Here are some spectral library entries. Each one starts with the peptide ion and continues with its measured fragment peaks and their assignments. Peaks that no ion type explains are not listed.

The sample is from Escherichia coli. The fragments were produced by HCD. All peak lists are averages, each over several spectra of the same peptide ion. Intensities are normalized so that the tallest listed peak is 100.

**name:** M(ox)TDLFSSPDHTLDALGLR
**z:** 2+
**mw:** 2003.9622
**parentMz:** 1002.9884
mass	I(rel)	ion
175.119	7	y1
345.224	4	y3
529.347	9	y5
604.325	5	y11 2+
647.839	6	y12 2+
691.361	5	y13 2+
764.885	6	y14 2+
765.385	6	y14 2+ M+1
821.435	14	y15 2+
920.467	9	y17-H2O 2+
929.472	100	y17 2+
995.573	6	y9
1207.645	23	y11
1294.673	7	y12
1381.711	11	y13
END
P(correct): 99%